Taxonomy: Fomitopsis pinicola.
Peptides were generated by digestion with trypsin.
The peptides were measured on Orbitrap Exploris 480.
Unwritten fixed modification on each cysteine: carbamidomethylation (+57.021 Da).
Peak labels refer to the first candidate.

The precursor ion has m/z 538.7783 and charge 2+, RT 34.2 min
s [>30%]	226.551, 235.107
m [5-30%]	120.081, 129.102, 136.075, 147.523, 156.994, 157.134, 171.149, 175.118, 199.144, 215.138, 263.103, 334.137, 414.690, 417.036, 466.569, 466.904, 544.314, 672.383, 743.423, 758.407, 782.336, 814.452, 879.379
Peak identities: y1 +R (175.12) | y4 +QLQ (544.31) | y5 +Q (672.38) | y6 +A (743.42) | y7 +A (814.45) | b2 +DF (263.10) | b3 +A (334.14) | a2 (235.11) | imm F (120.08)
Call: DFAAQQLQR (firm)
PTMs: none | Molecular formula: C46H73N15O15 | Theoretical neutral mass: 1075.5411 Da | Bonds covered: 5 of 8 | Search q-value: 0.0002 | From protein: C2H2-type domain-containing protein (FOMPIDRAFT_1022699, S8FX19) | Location: 201-209 | Observed mass: 1075.542 Da